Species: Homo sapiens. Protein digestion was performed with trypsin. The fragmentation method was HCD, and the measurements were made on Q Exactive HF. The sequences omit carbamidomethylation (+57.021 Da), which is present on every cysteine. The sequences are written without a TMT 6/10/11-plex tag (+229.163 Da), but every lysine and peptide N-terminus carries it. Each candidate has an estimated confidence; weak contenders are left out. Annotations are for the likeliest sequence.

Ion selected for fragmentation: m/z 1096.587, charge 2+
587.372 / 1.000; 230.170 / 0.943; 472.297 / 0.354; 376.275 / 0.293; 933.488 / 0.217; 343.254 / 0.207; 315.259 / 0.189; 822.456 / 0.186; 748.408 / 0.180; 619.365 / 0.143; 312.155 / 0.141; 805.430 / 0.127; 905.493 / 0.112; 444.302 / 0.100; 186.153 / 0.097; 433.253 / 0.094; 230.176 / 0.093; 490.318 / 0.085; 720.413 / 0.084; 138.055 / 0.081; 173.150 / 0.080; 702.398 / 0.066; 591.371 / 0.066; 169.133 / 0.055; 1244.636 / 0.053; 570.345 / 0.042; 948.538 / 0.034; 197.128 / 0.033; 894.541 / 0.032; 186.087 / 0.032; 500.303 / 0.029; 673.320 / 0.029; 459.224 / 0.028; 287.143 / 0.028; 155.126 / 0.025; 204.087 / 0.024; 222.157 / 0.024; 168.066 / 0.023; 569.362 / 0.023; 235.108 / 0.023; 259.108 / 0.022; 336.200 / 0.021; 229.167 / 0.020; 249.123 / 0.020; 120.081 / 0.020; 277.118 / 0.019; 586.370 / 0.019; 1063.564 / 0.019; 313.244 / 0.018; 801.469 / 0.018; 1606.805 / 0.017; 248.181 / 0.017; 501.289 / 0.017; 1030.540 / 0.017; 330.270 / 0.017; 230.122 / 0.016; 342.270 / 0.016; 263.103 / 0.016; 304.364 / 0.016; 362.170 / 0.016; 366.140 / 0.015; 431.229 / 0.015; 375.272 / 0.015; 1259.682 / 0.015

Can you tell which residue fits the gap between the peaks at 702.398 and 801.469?
gap=99.071; residue=valine (V); residue mass=99.068

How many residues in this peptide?
A total of 15 residues.

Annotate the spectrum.
y(1) = 376.28; y(2) = 490.32; y(3) = 587.37; y(4) = 702.40; y(5) = 801.47; y(6) = 948.54; y(7) = 1063.56; y(9) = 1259.68; b(1) = 343.25; b(2) = 472.30; b(3) = 619.37; b(4) = 748.41; b(5) = 805.43; b(6) = 933.49; b(7) = 1030.54; b(9) = 1244.64; y(3)-H2O = 569.36; y(3)-NH3 = 570.35; a(1) = 315.26; a(2) = 444.30; a(3) = 591.37; a(4) = 720.41; a(6) = 905.49; internal-PV-CO = 169.13; internal-GQ = 186.09; internal-PV = 197.13; internal-DF-CO = 235.11; internal-EF-CO = 249.12; internal-EF-H2O = 259.11; internal-DF = 263.10; internal-EF = 277.12; internal-PVD = 312.16; internal-VDF = 362.17; internal-PVDF = 459.22; internal-PVDFVD = 673.32; imm. F = 120.08; tag ion = 230.17

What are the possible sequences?
IEFEGQPVDFVDPNK 0.99

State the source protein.
Carbamoyl-phosphate synthase [ammonia], mitochondrial (CPS1, P31327), residues 183 to 197.

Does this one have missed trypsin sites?
No.

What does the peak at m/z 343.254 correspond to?
You are looking at b(1) at m/z 343.254, which corresponds to the first residue (I), charge 1+.

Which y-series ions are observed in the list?
y1, y2, y3, y4, y5, y6, y7 and y9.